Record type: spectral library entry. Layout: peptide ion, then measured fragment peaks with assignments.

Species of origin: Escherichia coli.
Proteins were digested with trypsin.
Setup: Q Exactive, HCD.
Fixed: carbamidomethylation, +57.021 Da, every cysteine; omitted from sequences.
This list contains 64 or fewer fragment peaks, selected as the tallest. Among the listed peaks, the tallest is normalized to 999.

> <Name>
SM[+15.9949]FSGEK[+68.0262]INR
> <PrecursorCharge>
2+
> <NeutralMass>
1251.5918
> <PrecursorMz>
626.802
"Mass","Rel. Int.","Ion"
"113.171","22",""
"120.081","120","immonium F"
"129.102","43",""
"136.039","154",""
"136.076","49",""
"137.047","50",""
"141.103","20",""
"143.081","87",""
"147.113","19",""
"152.094","20",""
"152.107","999",""
"152.120","18",""
"154.050","545",""
"169.097","20",""
"169.133","83",""
"171.077","145","b2-64"
"175.119","102","y1"
"200.038","121",""
"207.112","15",""
"218.049","118",""
"225.123","13",""
"235.075","430","b2"
"235.109","20",""
"247.112","12",""
"267.115","13",""
"268.167","18",""
"282.219","17",""
"284.124","120",""
"289.161","90","y2"
"290.151","21",""
"301.151","134",""
"310.213","20",""
"312.155","97",""
"318.145","64","b3-64"
"325.223","50",""
"343.191","16",""
"343.234","706",""
"367.234","215",""
"381.251","39",""
"382.143","48","b3"
"383.193","83","int. GEK[+68.0262]"
"402.247","53","y3"
"409.247","13",""
"411.190","20",""
"440.252","14",""
"452.250","68",""
"458.260","255",""
"470.224","17","int. SGEK[+68.0262]"
"480.246","469",""
"480.311","23",""
"498.255","142",""
"529.297","134",""
"539.283","52",""
"551.360","14",""
"594.803","63","parent-64^2+"
"598.369","119","y4"
"608.342","124",""
"727.410","69","y5"
"784.430","239","y6"
"853.446","38","y7-18"
"871.464","424","y7"
"1000.528","18","y8-18"
"1001.515","33",""
"1018.531","627","y8"
Est. probability: 99%

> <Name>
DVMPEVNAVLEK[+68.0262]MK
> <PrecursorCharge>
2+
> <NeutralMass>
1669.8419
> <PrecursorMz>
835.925
"Mass","Rel. Int.","Ion"
"101.071","308",""
"102.055","160","immonium E"
"103.055","93",""
"104.053","557","immonium M"
"110.072","722",""
"120.081","999",""
"123.092","136",""
"129.066","90",""
"129.103","929","y1-18"
"136.076","751",""
"140.118","226",""
"141.102","89",""
"147.113","91","y1"
"152.107","498",""
"167.082","113",""
"167.118","185",""
"169.098","87",""
"170.093","110",""
"181.061","91",""
"183.113","107",""
"184.108","97",""
"184.145","93",""
"186.088","116",""
"187.108","816","a2"
"198.088","122",""
"199.108","347",""
"200.139","207",""
"212.103","378",""
"215.103","765","b2"
"215.139","96",""
"216.100","98",""
"223.156","130",""
"226.156","118",""
"227.103","793",""
"228.134","181",""
"232.140","108",""
"251.151","169",""
"278.153","109","y2"
"283.143","138",""
"285.156","104","int. VNA"
"293.112","134",""
"325.187","84",""
"326.172","374","int. PEV"
"358.144","82","int. MPE"
"364.234","107",""
"439.255","114","int. LEK[+68.0262]"
"440.212","122","int. PEVN"
"474.275","252","y3"
"511.253","135","int. PEVNA"
"571.321","240",""
"603.320","224","y4"
"610.319","97","int. PEVNAV"
"663.366","169","y11^2+"
"716.402","295","y5"
"723.398","100",""
"815.477","241","y6"
"816.466","91",""
"886.506","196","y7"
"983.511","105","y8-17"
"1000.548","337","y8"
"1099.622","269","y9"
"1228.648","103","y10"
"1325.717","278","y11"
"1327.690","131",""
Est. probability: 99%

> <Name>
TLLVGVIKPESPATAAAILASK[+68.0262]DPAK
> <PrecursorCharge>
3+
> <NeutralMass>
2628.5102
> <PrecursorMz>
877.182
"Mass","Rel. Int.","Ion"
"101.071","271",""
"102.055","157","immonium E"
"103.055","109",""
"104.053","124",""
"110.072","680",""
"119.050","99",""
"120.081","944",""
"123.092","104",""
"129.066","93",""
"129.103","999","y1-18"
"130.087","105","y1-17"
"131.118","131",""
"136.076","764",""
"140.118","225",""
"141.102","88",""
"147.113","239","y1"
"152.107","615",""
"159.077","86",""
"167.082","143",""
"167.118","200",""
"169.097","94",""
"170.092","103",""
"173.092","87",""
"175.119","102",""
"183.113","135",""
"184.144","92",""
"185.165","118",""
"187.144","269","a2"
"199.180","110",""
"200.140","260","y2-18"
"203.103","94",""
"212.103","352",""
"215.139","549","b2"
"216.098","137",""
"223.156","112",""
"225.123","91",""
"226.119","103",""
"226.155","130",""
"228.134","203",""
"231.097","160",""
"232.141","114",""
"242.150","226",""
"251.151","142",""
"283.144","118",""
"293.113","116",""
"297.193","90","y3-18"
"315.203","694","y3"
"325.188","132",""
"328.224","440","b3"
"427.291","154","b4"
"430.230","183","y4"
"484.315","91","b5"
"571.321","265",""
"583.382","135","b6"
"626.355","187","y5"
"713.385","406","y6"
"714.376","130",""
"730.433","130","b15-18^2+"
"784.421","571","y7"
"897.506","402","y8"
"1010.591","158","y9"
"1081.641","117",""
"1122.622","89",""
"1513.829","119",""
Est. probability: 99%

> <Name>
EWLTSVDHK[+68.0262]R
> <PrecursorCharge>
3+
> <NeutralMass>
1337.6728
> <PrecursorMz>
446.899
"Mass","Rel. Int.","Ion"
"103.076","645",""
"110.072","110","immonium H"
"120.081","112",""
"129.102","109",""
"130.065","231",""
"130.086","86",""
"132.081","152",""
"133.086","603",""
"136.076","102",""
"142.123","62",""
"147.102","380",""
"147.113","81",""
"149.045","99",""
"152.107","337",""
"157.061","124",""
"159.092","100","immonium W"
"159.113","198",""
"161.092","85",""
"167.056","253",""
"168.056","73",""
"170.060","53",""
"175.119","235","y1"
"177.112","198",""
"181.097","137",""
"183.113","64",""
"187.087","135",""
"187.144","123",""
"189.087","75",""
"197.129","98",""
"200.140","70",""
"211.108","52",""
"215.139","94",""
"223.064","79",""
"225.043","91",""
"228.135","136",""
"253.097","52",""
"254.653","92","y3^2+"
"270.123","372",""
"280.108","93",""
"280.165","89",""
"288.135","91","a2"
"298.118","104","b2-18"
"312.166","123","y4^2+"
"342.020","57",""
"359.029","435",""
"360.029","999",""
"361.027","637",""
"361.702","134","y5^2+"
"371.240","121","y2"
"396.211","56","y6-18^2+"
"405.217","276","y6^2+"
"429.271","96",""
"451.268","116",""
"455.741","324","y7^2+"
"460.733","53",""
"508.300","342","y3"
"552.315","160",""
"623.326","383","y4"
"665.399","218",""
"722.393","162","y5"
"762.416","74",""
"779.443","252",""
"809.427","268","y6"
"910.476","69","y7"
Est. probability: 99%